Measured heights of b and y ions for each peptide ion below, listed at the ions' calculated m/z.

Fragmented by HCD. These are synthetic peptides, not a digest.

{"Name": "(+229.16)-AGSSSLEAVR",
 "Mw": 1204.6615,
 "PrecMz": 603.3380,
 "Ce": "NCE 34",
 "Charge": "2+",
 "mz": [175.119,274.187,301.207,345.224,358.229,445.261,474.267,532.293,587.351,619.325,674.383,732.409,761.415,848.447,861.452,905.469,932.489,1031.557],
 "intensity": [99,4,33,67,9,11,5,8,5,38,6,48,9,8,100,47,91,42],
 "annotation": ["y(1)","y(2)","b(1)","y(3)","b(2)","b(3)","y(4)","b(4)","y(5)","b(5)","y(6)","b(6)","y(7)","y(8)","b(7)","y(9)","b(8)","b(9)"]}

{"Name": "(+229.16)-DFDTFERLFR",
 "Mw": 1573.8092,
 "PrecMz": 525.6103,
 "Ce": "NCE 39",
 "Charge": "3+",
 "mz": [175.119,296.190,322.187,345.197,360.711,434.245,435.271,484.769,492.266,542.283,570.780,591.373,607.292,615.817,627.322,700.856,708.340,855.409,984.451],
 "intensity": [40,18,14,30,4,5,23,72,26,3,14,1,100,23,2,5,28,6,5],
 "annotation": ["y(1)","y(4)++","y(2)","b(1)","y(5)++","y(6)++","y(3)","y(7)++","b(2)","y(8)++","b(7)++","y(4)","b(3)","y(9)++","b(8)++","b(9)++","b(4)","b(5)","b(6)"]}

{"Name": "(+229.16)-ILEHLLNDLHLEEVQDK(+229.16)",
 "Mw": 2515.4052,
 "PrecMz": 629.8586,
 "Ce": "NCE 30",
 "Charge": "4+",
 "mz": [246.155,310.184,343.254,359.718,361.724,376.276,418.266,456.338,474.808,476.612,491.303,514.306,531.829,545.303,557.321,585.381,589.343,600.335,613.833,619.361,633.358,644.684,645.885,670.375,676.044,714.414,718.430,722.440,727.888,770.956,784.910,835.477,841.452,847.472,897.994,899.999,949.533,976.515,1089.599,1177.678,1226.658,1290.762],
 "intensity": [1,10,2,4,90,38,40,3,15,30,64,14,6,2,51,38,50,100,8,82,22,2,24,17,10,33,27,26,3,10,18,15,35,24,15,42,16,23,12,3,2,7],
 "annotation": ["y(2)++","y(3)++","b(1)","y(4)++","b(4)++","y(1)","b(5)++","b(2)","b(6)++","b(10)+++","y(2)","b(11)+++","b(7)++","y(7)++","b(12)+++","b(3)","b(8)++","b(13)+++","y(8)++","y(3)","b(14)+++","y(14)+++","b(9)++","y(9)++","b(15)+++","b(10)++","y(4)","b(4)","y(10)++","b(11)++","y(11)++","b(12)++","y(12)++","y(5)","y(13)++","b(13)++","b(14)++","y(6)","y(7)","b(8)","y(8)","b(9)"]}